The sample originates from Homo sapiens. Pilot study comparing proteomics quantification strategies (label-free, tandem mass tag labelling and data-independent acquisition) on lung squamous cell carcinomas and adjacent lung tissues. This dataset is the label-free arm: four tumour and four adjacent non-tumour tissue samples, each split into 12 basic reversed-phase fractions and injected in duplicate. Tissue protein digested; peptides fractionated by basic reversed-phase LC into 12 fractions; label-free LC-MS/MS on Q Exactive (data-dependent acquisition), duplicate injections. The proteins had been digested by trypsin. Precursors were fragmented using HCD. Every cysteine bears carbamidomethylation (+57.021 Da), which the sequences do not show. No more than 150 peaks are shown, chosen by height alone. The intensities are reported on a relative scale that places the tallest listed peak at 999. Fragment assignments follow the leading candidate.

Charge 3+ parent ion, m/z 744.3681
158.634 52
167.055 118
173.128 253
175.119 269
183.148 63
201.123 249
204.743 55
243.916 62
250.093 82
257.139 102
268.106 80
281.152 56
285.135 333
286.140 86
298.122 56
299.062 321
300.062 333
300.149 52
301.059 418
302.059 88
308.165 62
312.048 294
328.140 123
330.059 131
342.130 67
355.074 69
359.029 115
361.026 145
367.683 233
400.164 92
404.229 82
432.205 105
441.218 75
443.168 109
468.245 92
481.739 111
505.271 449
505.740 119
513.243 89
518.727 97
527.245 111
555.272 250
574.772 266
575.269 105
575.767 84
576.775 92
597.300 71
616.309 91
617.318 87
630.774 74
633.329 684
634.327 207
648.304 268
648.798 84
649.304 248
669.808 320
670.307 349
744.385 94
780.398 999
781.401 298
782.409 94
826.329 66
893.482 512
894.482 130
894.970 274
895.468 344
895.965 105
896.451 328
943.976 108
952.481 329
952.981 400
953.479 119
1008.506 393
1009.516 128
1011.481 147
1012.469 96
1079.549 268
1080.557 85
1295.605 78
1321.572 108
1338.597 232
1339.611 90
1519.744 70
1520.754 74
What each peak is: 175.119 -> y1 +R | 404.229 -> y3 +TQ | 505.271 -> y4 +T | 633.329 -> y5 +Q | 780.398 -> y6 +F | 893.482 -> y7 +L | 1008.506 -> y8 +D | 1079.549 -> y9 +A | 1519.744 -> y13 | 894.970 -> y15^2 +LR | 952.481 -> y16^2 +D | 328.140 -> b2 +(+43.01)-FH | 443.168 -> b3 +D | 527.245 -> b8^2 | 576.775 -> b9^2 +V | 1338.597 -> b11 +AD | 669.808 -> b11^2 | 616.309 -> y5-NH3 | 308.165 -> y5-H2O^2 | 943.976 -> y16-NH3^2 | 518.727 -> b8-NH3^2 | 1321.572 -> b11-NH3 | 300.149 -> a2 | 286.140 -> VAD internal | 342.130 -> PDE internal | 634.327 -> y5+i | 670.307 -> b11^2+i | 781.401 -> y6+i | 782.409 -> y6+2i | 894.482 -> y7+i | 895.468 -> y15^2+i | 895.965 -> y15^2+2i | 952.981 -> y16^2+i | 953.479 -> y16^2+2i | 1009.516 -> y8+i | 1080.557 -> y9+i | 1339.611 -> b11+i | 1520.754 -> y13+i
Best match: (+43.01)-FHDLRPDEVADLFQTTQR (confidence 99%)
Modifications: carbamylation on the N-terminus
Monoisotopic mass: 2230.0767 Da
Precursor mass error: +2.6 ppm
Intensity explained: 56%
Bonds covered: 12 of 17
Protein match: Bis(5'-adenosyl)-triphosphatase (FHIT, P49789)
Position in protein: 47-64
Neutral mass: 2230.082 Da
Order not fixed by the main ion series: F1-H2, L4-R5, P6-E8, T16-Q17